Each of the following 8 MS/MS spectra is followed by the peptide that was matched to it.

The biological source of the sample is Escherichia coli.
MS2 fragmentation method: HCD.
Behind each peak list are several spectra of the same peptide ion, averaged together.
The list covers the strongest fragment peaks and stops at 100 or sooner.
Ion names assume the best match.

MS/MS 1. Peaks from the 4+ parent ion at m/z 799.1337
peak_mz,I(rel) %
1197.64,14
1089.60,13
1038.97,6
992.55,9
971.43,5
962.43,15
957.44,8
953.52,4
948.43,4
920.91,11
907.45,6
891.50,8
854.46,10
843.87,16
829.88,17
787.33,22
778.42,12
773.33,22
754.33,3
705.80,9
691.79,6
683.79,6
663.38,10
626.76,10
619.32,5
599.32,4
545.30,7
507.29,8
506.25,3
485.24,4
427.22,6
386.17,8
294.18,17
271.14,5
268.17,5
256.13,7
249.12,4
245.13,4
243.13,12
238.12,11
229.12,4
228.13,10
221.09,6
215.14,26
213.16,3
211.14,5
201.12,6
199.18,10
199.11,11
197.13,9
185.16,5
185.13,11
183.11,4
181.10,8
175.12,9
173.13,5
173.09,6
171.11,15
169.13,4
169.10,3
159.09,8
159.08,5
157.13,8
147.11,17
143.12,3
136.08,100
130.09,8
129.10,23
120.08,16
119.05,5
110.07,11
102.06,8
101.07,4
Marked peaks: y(1) = 147.11, y(2) = 294.18, y(3)^2 = 197.13, y(4) = 507.29, y(6) = 663.38, y(8) = 891.50, y(9) = 992.55, y(10) = 1089.60, y(10)^2 = 545.30, b(2) = 221.09, y(1)-H2O = 129.10, y(1)-NH3 = 130.09, internal PGT-H2O = 238.12, internal PGT = 256.13, internal LPG = 268.17, internal GVN = 271.14, internal DGVN = 386.17, internal PTLD = 427.22, imm. E = 102.06, imm. F = 120.08, imm. Y = 136.08
Top hit: YGLETANPVGPDGTYLPGTYPTLDGVNVFK with a potassium ion in place of a proton (+37.956 Da) (unlocalised)
Confidence: good, 90%

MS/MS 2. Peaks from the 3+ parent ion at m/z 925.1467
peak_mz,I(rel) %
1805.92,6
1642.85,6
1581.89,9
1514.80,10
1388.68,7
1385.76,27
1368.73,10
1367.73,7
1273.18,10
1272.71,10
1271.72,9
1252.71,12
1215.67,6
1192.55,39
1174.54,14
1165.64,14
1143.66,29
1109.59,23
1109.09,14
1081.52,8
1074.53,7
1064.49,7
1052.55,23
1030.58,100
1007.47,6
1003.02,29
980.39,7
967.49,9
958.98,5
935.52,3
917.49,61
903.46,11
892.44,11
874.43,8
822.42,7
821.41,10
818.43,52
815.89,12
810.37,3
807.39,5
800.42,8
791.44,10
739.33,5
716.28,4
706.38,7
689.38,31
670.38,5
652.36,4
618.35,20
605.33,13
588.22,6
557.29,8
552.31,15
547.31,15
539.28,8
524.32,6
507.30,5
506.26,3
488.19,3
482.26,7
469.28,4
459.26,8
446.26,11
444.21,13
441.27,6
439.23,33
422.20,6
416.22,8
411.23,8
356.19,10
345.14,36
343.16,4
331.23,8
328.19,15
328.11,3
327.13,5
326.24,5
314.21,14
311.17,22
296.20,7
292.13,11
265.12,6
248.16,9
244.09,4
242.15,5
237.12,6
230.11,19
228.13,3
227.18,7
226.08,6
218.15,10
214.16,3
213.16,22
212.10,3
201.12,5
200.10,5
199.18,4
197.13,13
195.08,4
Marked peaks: y(2) = 218.15, y(3) = 331.23, y(4) = 446.26, y(5) = 547.31, y(6) = 618.35, y(7) = 689.38, y(8) = 818.43, y(9) = 917.49, y(10) = 1030.58, y(11) = 1143.66, y(12) = 1271.72, y(13) = 1385.76, y(15) = 1581.89, y(15)^2 = 791.44, b(2) = 213.16, b(3) = 314.21, b(5) = 605.33, b(6) = 706.38, b(7) = 821.41, b(8) = 892.44, b(9) = 1007.47, b(10) = 1064.49, b(11) = 1192.55, b(13) = 1388.68, y(2)-NH3 = 201.12, y(8)-H2O = 800.42, y(13)-NH3 = 1368.73, b(3)-H2O = 296.20, b(8)-H2O = 874.43, b(11)-H2O = 1174.54, internal PV = 197.13, internal IL-CO = 199.18, internal QT-H2O = 212.10, internal QI-CO = 214.16, internal IL = 227.18, internal QT = 230.11, internal TY-CO = 237.12, internal QI = 242.15, internal AN(deam)G = 244.09, internal TY = 265.12, internal YQ = 292.13, internal PVN = 311.17, internal ILV = 326.24, internal QTD-H2O = 327.13, internal QTD = 345.14, internal NQI = 356.19, internal QPVN = 439.23, internal NQIL = 469.28, internal PVNQI = 552.31, y(12)+i = 1272.71
Top hit: LVTYQTDAN(deam)GQPVNQILVEAATDIAK
Confidence: firm, 98%
Formula: C121H197N31O43; Calculated mass: 2772.4182 Da; Bonds covered: 21 of 25; Residues the ladder does not order: L1-V2, Y4-Q5, P12-V13, A25-K26

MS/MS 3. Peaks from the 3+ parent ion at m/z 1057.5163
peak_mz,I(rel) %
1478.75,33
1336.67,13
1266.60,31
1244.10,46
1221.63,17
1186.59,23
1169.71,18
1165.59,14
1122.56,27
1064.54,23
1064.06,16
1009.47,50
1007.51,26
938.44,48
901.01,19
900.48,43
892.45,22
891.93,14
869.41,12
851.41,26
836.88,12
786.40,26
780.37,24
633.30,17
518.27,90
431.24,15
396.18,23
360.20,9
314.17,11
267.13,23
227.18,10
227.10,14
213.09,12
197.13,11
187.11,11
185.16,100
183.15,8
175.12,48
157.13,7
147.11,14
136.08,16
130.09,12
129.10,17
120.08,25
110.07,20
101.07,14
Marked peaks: y(1) = 175.12, y(3) = 360.20, y(4) = 431.24, y(5) = 518.27, y(6) = 633.30, y(7) = 780.37, y(8) = 851.41, y(9) = 938.44, y(10) = 1009.47, y(11) = 1122.56, y(12) = 1221.63, y(13) = 1336.67, imm. Q = 101.07, imm. F = 120.08
Top hit: M(ox)NAM(ox)IVDSSALTEQVVIDVLASAFDSAGQR
Confidence: good, 90%
Formula: C133H220N36O49S2; Calculated mass: 3169.5271 Da; Bonds covered: 12 of 29; Residues the ladder does not order: M1-I17, G28-Q29

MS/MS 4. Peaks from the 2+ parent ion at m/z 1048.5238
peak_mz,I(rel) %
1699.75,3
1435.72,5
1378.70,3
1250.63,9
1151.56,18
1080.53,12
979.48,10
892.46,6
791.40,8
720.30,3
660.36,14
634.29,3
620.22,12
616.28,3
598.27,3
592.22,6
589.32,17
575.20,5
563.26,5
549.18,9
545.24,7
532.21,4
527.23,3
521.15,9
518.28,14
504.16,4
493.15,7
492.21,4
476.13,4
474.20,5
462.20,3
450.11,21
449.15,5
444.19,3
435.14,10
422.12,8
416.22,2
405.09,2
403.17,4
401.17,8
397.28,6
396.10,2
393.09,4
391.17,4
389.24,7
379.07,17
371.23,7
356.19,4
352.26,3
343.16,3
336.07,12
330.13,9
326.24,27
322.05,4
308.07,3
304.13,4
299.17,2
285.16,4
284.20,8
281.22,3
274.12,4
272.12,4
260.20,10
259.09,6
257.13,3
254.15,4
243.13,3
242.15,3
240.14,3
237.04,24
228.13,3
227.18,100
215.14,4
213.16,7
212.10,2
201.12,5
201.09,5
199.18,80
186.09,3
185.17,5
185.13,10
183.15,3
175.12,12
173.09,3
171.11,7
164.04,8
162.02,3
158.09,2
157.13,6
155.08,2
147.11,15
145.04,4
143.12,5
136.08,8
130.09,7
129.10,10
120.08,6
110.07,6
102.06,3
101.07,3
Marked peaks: y(1) = 147.11, y(2) = 260.20, y(3) = 389.24, y(4) = 518.28, y(5) = 589.32, y(6) = 660.36, y(7) = 791.40, y(8) = 892.46, y(9) = 979.48, y(10) = 1080.53, y(11) = 1151.56, y(12) = 1250.63, y(14) = 1378.70, y(15) = 1435.72, y(1)-H2O = 129.10, y(1)-NH3 = 130.09, y(3)-H2O = 371.23, imm. E = 102.06
Top hit: (bz)-IIVAC(cam)GGAVATSTMAAEEIK
Confidence: firm, 99%
Formula: C91H150N22O30S2; Calculated mass: 2095.0330 Da; Bonds covered: 14 of 19; Residues the ladder does not order: I1-C5, G7-A8

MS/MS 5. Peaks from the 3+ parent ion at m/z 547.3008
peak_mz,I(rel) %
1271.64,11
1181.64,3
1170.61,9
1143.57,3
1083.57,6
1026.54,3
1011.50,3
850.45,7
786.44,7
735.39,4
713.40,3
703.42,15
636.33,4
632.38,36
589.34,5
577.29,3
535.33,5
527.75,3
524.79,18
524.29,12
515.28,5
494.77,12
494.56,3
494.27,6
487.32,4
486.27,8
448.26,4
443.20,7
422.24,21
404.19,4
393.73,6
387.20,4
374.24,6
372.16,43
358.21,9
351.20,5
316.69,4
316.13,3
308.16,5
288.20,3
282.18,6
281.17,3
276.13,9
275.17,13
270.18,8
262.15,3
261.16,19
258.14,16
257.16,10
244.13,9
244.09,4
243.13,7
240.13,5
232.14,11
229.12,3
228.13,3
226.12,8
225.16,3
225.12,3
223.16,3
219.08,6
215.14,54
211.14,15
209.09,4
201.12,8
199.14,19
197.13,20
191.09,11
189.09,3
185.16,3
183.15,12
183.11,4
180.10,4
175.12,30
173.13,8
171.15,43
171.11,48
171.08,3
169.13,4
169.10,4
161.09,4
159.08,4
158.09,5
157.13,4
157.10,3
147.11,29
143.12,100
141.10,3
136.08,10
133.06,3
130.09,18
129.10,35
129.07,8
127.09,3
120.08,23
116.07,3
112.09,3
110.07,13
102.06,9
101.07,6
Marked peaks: y(1) = 147.11, y(2) = 261.16, y(3) = 374.24, y(4) = 487.32, y(9) = 1026.54, y(10) = 1083.57, y(11) = 1170.61, y(12) = 1271.64, y(12)^2 = 636.33, y(14)^2 = 735.39, b(2) = 171.11, b(3) = 270.18, y(1)-H2O = 129.10, y(1)-NH3 = 130.09, y(2)-NH3 = 244.13, y(11)-NH3^2 = 577.29, a(2) = 143.12
Top hit: AVVVTSGTTSEVLLNK + a sodium ion in place of a proton (+21.982 Da) (site open)
Confidence: firm, 99%

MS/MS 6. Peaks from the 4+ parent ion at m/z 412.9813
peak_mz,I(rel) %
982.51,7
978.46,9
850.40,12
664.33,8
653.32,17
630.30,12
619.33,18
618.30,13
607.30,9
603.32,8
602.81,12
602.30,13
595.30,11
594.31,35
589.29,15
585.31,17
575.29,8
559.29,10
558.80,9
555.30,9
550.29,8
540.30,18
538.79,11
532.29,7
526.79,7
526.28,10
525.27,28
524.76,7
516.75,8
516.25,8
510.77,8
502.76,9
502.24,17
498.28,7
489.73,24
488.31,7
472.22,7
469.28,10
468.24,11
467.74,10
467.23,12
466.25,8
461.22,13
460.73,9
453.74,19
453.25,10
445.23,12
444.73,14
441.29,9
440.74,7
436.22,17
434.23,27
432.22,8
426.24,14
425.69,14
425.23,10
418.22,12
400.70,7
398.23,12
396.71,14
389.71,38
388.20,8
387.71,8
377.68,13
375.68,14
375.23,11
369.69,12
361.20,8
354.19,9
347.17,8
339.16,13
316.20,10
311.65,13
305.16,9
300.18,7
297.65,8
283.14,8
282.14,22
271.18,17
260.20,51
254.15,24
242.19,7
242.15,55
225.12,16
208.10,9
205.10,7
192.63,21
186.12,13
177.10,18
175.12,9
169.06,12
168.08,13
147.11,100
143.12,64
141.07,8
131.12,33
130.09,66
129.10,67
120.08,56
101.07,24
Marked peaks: y(1) = 147.11, y(2) = 260.20, y(7)^2 = 396.71, y(8)^2 = 453.25, y(9)^2 = 526.79, y(10)^2 = 555.30, y(12)^2 = 619.33, b(2) = 242.15, b(5) = 469.28, b(6) = 540.30, y(1)-H2O = 129.10, y(1)-NH3 = 130.09, y(2)-H2O = 242.19, y(5)-NH3 = 607.30, y(7)-H2O^2 = 387.71, y(7)-NH3^2 = 388.20, y(8)-NH3^2 = 444.73, b(2)-NH3 = 225.12, b(3)-NH3 = 282.14, a(3) = 271.18, a(5) = 441.29, imm. Q = 101.07, imm. F = 120.08, b(3)-NH3+i = 283.14
Top hit: IQGIGAGFIPANLDLK plus a sodium ion in place of a proton (+21.982 Da), site not determined
Confidence: firm, 99%

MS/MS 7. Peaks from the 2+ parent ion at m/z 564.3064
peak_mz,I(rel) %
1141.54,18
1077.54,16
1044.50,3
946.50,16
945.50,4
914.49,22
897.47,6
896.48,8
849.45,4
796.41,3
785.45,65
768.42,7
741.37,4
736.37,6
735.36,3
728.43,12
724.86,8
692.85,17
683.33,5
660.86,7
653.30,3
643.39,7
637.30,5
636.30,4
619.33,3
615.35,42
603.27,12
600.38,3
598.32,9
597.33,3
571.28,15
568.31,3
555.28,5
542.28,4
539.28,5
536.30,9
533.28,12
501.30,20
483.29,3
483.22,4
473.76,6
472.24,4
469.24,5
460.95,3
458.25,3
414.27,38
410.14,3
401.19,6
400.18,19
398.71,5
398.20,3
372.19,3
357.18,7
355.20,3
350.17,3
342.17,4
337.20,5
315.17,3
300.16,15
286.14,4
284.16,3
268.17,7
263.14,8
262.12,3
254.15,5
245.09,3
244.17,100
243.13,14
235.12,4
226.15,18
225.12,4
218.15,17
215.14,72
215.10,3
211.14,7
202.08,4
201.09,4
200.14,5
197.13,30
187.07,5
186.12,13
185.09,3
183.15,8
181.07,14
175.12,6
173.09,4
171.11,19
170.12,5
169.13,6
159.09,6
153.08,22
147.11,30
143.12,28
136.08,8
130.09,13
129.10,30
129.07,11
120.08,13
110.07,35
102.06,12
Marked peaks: y(1) = 147.11, y(2) = 218.15, y(4) = 414.27, y(5) = 501.30, y(6) = 615.35, y(7) = 728.43, y(8) = 785.45, y(9) = 914.49, b(4) = 400.18, y(1)-H2O = 129.10, y(1)-NH3 = 130.09, y(2)-H2O = 200.14, y(5)-H2O = 483.29, y(6)-H2O = 597.33, y(6)-NH3 = 598.32, y(8)-NH3 = 768.42, y(9)-H2O = 896.48, y(9)-NH3 = 897.47, a(2) = 186.12, a(3) = 315.17, a(4) = 372.19, internal PVA = 268.17, internal SPV = 284.16, internal LEG = 300.16, internal SPVA = 355.20, internal NSPV = 398.20, imm. E = 102.06, b(4)+i = 401.19
Top hit: (carb)-GLEGINSPVAK
Confidence: firm, 99%
Formula: C48H82N14O17; Calculated mass: 1126.5982 Da; Bonds covered: 8 of 10; Residues the ladder does not order: G1-L2, P8-V9

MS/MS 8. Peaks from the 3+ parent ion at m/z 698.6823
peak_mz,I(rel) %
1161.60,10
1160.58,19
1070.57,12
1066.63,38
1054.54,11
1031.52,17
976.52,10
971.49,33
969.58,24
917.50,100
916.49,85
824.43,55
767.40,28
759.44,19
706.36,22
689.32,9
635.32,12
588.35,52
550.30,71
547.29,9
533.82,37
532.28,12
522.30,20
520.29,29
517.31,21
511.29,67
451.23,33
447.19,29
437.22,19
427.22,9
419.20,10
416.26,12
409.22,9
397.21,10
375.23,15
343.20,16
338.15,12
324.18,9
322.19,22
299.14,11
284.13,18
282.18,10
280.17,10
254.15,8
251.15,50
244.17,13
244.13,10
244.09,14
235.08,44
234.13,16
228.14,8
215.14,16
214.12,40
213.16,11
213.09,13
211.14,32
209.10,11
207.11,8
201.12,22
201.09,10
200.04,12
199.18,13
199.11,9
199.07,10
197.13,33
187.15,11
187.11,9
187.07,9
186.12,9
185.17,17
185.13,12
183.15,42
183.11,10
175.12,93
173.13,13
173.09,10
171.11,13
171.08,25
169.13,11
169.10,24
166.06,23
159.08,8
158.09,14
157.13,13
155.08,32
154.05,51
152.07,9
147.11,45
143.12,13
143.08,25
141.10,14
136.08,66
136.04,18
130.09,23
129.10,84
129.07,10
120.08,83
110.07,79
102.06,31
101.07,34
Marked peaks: y(1) = 175.12, y(3) = 416.26, y(4) = 517.31, y(5) = 588.35, y(6) = 767.40, y(7) = 824.43, y(8) = 971.49, b(2) = 251.15, b(3) = 322.19, b(4) = 451.23, b(5) = 550.30, b(6)^2 = 324.18, b(9) = 976.52, y(1)-NH3 = 158.09, y(9)-CH4SO = 1054.54, a(5) = 522.30, internal HAE = 338.15, internal TQL = 343.20, internal AEVP = 397.21, internal PLSE = 427.22, internal HAEV = 437.22, imm. Q = 101.07, imm. E = 102.06, imm. H = 110.07, imm. F = 120.08, imm. Y = 136.08
Top hit: IHAEVPLSEM(ox)FGY(ox)ATQLR
Confidence: firm, 99%
Formula: C93H144N24O29S; Calculated mass: 2093.0252 Da; Bonds covered: 13 of 17; Residues the ladder does not order: I1-H2, L7-E9, Q16-L17